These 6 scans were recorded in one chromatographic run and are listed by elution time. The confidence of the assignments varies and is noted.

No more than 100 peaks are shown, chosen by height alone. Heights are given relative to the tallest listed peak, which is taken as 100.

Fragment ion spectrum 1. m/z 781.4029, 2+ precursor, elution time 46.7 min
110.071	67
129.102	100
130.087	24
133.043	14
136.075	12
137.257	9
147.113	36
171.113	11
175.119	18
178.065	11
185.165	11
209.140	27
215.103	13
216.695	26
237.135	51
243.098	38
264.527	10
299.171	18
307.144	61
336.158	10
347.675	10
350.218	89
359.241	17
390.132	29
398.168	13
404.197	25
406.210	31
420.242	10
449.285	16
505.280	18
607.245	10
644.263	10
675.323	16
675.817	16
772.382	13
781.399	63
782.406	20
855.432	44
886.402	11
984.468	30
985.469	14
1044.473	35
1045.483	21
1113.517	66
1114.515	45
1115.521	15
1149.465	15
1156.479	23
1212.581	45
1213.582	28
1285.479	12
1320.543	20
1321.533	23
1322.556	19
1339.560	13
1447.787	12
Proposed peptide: LVHVEEPH[+15.9949]TETVR (tentative); LVHVEEP[+15.9949]HTETVR (speculative)
Measured neutral mass: 1560.791 Da
Peak labels for the first candidate:
immonium H: 110.071
y1: 175.119
a2: 185.165
b3: 350.218
b4: 449.285
y11^2: 675.323
p^2: 781.399
y7: 855.432
y8: 984.468
y8 isotope: 985.469
y9: 1113.517
y9 isotope: 1114.515
y9 2nd isotope: 1115.521
y10: 1212.581
y10 isotope: 1213.582

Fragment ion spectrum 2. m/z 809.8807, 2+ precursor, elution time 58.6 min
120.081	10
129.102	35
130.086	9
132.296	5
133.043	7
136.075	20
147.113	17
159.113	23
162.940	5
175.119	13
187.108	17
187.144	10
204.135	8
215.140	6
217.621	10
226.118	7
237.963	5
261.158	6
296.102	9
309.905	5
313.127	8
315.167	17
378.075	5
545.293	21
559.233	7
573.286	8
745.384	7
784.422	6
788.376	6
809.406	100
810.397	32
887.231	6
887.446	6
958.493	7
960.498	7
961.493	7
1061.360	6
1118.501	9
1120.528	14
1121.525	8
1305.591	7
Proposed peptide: SVQWC[+57.0215]AVS[+27.9949]QPEATK (fair); SVQWC[+57.0215]AVSQPEAT[+27.9949]K (speculative)
Measured neutral mass: 1617.747 Da
Peak labels for the first candidate:
y1-18: 129.102
y1-17: 130.086
immonium C(cam): 133.043
y1: 147.113
a2: 159.113
b2: 187.108
b3: 315.167
y5: 545.293
y7: 788.376
y8: 887.446
y9: 958.493
y10: 1118.501

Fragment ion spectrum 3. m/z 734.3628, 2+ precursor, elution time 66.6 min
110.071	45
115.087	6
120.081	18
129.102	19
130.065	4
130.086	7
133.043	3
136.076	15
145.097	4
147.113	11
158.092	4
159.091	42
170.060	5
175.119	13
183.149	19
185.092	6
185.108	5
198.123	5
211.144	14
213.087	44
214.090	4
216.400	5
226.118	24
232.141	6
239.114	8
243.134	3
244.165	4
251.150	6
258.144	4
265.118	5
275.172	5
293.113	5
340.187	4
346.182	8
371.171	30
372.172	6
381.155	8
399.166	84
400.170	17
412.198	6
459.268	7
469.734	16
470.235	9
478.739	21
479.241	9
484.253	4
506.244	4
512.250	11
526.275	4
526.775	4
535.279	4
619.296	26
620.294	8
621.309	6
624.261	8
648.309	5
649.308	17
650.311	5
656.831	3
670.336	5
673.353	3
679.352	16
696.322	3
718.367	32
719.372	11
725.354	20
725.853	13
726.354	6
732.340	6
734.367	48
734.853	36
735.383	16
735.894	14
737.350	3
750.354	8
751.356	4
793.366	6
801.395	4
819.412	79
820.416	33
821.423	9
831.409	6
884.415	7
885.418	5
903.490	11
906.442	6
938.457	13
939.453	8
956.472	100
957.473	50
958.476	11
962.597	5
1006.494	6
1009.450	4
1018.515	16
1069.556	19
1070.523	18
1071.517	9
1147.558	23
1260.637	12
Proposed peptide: [+26.0157]-EGWIHTVC[+57.0215]INGR (good)
Share of listed intensity explained: 65%; Cleavages seen: 11 of 11; Measured neutral mass: 1466.711 Da; Order not fixed by the main ion series: none
Peak labels:
immonium H: 110.071
immonium C(cam): 133.043
y1-17: 158.092
immonium W: 159.091
y1: 175.119
a2: 185.092
b2: 213.087
b2 isotope: 214.090
y2: 232.141
internal HT: 239.114
internal IH: 251.150
y3: 346.182
a3: 371.171
a3 isotope: 372.172
b3-18: 381.155
b3: 399.166
b3 isotope: 400.170
y4: 459.268
y8-18^2: 469.734
y8-18^2 isotope: 470.235
y8^2: 478.739
y8^2 isotope: 479.241
a4: 484.253
b4: 512.250
y9-18^2: 526.275
y9-18^2 isotope: 526.775
y9^2: 535.279
y5: 619.296
a5: 621.309
b5: 649.308
b5 isotope: 650.311
y11^2: 656.831
y6: 718.367
y6 isotope: 719.372
p-18^2: 725.354
p-18^2 isotope: 725.853
p-18^2 2nd isotope: 726.354
b6-18: 732.340
b6: 750.354
b6 isotope: 751.356
y7-18: 801.395
y7: 819.412
y7 isotope: 820.416
y7 2nd isotope: 821.423
b7-18: 831.409
y8-18: 938.457
y8-18 isotope: 939.453
y8: 956.472
y8 isotope: 957.473
y8 2nd isotope: 958.476
b8: 1009.450
y9: 1069.556

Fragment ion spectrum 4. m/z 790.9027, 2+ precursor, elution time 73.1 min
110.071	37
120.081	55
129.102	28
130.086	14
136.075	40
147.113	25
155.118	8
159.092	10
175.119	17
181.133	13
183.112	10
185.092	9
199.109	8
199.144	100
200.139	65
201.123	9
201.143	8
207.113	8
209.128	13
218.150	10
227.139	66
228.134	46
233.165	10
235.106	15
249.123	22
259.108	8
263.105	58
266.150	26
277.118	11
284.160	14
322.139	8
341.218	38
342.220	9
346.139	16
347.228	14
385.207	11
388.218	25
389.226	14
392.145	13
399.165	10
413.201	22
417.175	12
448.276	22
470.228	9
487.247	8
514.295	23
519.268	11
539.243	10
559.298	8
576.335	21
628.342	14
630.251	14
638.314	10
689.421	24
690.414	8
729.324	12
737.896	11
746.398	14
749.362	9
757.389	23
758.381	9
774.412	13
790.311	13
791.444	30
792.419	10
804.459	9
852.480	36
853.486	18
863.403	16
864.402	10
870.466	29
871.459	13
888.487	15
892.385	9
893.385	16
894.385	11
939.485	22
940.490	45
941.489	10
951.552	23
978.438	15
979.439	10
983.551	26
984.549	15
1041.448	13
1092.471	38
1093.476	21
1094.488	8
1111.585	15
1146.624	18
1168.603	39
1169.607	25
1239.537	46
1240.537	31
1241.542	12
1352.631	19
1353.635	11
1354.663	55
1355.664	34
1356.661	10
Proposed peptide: [+26.0157]-VTGEGC[+57.0215]VYLQTSLK (fair)
Measured neutral mass: 1579.791 Da
Peak labels:
y1-18: 129.102
y1-17: 130.086
immonium Y: 136.075
y1: 147.113
a2: 199.144
b2-18: 209.128
b2: 227.139
b3-18: 266.150
b3: 284.160
y3: 347.228
a4: 385.207
b4: 413.201
y4: 448.276
b5: 470.228
y5: 576.335
b6: 630.251
y6: 689.421
b7: 729.324
y7: 852.480
y7 isotope: 853.486
b8: 892.385
y8: 951.552
y9: 1111.585
y10: 1168.603
y10 isotope: 1169.607
y12: 1354.663
y12 isotope: 1355.664
y12 2nd isotope: 1356.661

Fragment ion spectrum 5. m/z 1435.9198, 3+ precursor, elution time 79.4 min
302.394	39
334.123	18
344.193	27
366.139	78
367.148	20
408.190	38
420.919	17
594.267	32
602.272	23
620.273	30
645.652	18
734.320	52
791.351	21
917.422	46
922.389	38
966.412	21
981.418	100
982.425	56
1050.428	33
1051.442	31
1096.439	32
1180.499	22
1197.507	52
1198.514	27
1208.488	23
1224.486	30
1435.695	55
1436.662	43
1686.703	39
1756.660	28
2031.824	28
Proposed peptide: FFTSHNGMQFSTWDNDNDKFEGNC[+57.0215]AEQDGSGWWM[+15.9949]NK picked at isotope +2 (tentative); FFTSHNGMQFSTWDNDNDKFEGN[+0.9840]C[+57.0215]AEQDGSGWWM[+15.9949]NK picked at isotope +1 (speculative)
Measured neutral mass: 4304.738 Da (M+2 peak)
Peak labels for the first candidate:
internal WM[+15.9949]: 334.123
y3-64: 344.193
y3: 408.190
y4: 594.267
b5-18: 602.272
b5: 620.273
b6: 734.320
b7: 791.351
y8-64: 917.422
b8: 922.389
y8: 981.418
y8 isotope: 982.425
b9: 1050.428
y9: 1096.439
b10-17: 1180.499
b10: 1197.507
b10 isotope: 1198.514
y10: 1224.486
b14: 1686.703
y17: 2031.824

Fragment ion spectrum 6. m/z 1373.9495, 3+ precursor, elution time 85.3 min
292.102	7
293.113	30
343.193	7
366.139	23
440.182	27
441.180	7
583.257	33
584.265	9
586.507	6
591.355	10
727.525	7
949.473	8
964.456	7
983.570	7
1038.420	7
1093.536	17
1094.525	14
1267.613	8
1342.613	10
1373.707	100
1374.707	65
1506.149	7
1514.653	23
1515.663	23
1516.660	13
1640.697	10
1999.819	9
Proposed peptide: YEFLN[+0.9840]GRVQSTELC[+57.0215]AGHLAGGTDSC[+57.0215]QGDSGGPLVC[+57.0215]FEK picked at isotope +2 (tentative)
Measured neutral mass: 4118.827 Da (M+2 peak)
Peak labels:
b2: 293.113
b3: 440.182
y4: 583.257
y4 isotope: 584.265
y8: 949.473
y10: 1093.536
b20-17^2: 1094.525
y15: 1640.697

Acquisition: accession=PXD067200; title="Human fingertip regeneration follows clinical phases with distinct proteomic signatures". The sample comes from Homo sapiens. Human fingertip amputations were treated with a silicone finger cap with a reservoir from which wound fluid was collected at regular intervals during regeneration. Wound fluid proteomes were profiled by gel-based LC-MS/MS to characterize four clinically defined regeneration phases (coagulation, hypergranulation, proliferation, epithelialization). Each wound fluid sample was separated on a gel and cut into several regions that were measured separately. Sample details: material: wound fluid; clinical group: fingertip amputation wound; treatment: silicone finger cap. Proteolytic enzyme: trypsin. Mass spectrometer used: Q Exactive HF.